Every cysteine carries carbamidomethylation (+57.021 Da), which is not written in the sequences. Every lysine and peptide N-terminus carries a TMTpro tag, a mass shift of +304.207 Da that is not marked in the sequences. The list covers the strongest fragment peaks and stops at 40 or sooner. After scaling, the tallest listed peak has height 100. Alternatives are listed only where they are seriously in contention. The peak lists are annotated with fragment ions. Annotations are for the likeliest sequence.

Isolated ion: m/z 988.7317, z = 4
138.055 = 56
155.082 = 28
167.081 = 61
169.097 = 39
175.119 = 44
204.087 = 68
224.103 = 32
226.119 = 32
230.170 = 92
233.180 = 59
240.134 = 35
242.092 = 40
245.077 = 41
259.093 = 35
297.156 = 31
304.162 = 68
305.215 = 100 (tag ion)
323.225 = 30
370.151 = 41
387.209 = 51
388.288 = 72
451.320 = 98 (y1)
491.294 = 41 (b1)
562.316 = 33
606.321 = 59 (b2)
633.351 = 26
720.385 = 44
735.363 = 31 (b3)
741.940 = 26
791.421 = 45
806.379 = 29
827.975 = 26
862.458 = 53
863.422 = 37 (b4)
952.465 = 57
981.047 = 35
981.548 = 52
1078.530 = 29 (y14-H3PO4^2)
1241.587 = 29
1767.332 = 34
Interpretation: WDEQTSNTKGDDDEES[Phospho]DEEAVKK (confidence 60%) or WDEQTS[Phospho]NTKGDDDEESDEEAVKK (confidence 15%) or WDEQT[Phospho]SNTKGDDDEESDEEAVKK (confidence 5%) or WDEQTSNT[Phospho]KGDDDEESDEEAVKK (confidence 5%)
The fragments leave the site open.
Protein's organism: Homo sapiens
Neutral mass: 3950.898 Da

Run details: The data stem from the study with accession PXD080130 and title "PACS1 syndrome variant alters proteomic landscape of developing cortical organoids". Derived from Homo sapiens. Sample conditions: material: cortical organoids. Digested with trypsin. Instrument and fragmentation method: Orbitrap Fusion Lumos, HCD.